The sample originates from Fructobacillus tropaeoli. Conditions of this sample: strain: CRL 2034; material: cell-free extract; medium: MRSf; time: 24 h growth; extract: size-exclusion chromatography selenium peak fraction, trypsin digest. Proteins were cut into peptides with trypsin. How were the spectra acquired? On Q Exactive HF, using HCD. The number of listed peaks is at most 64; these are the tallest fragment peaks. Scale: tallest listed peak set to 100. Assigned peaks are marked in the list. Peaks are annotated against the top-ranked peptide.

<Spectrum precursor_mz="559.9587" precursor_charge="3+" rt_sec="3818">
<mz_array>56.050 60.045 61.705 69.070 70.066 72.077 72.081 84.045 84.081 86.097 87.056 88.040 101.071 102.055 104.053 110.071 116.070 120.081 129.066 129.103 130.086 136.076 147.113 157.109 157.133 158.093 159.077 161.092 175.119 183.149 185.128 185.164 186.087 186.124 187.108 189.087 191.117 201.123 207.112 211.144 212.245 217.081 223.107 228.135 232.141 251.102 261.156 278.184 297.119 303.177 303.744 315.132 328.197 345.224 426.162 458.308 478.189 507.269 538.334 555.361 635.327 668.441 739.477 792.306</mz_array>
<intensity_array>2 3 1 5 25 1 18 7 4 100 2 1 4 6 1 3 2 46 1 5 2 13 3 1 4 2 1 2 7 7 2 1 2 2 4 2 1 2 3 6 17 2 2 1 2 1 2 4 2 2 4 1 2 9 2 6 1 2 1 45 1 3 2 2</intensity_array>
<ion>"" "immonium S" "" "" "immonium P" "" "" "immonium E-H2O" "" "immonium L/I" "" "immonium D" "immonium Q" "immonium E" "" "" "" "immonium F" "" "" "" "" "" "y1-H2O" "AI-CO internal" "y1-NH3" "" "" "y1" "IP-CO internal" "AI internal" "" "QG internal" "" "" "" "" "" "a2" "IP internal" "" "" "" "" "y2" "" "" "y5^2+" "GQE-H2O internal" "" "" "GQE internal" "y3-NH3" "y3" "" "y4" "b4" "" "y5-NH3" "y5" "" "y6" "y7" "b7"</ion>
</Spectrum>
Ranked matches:
1. FSDQGQEFAIPLLGR, 99%
Modified residues: none; Calculated mass: 1676.8522 Da; Error: +1.2 ppm; Share of listed intensity explained: 73%; Backbone bonds with an ion: 9 of 14; Protein: UDP-N-acetylmuramoyl-tripeptide--D-alanyl-D-alanine ligase (murF, A0ABN9YU68); Position in protein: 254-268; Organism: Fructobacillus tropaeoli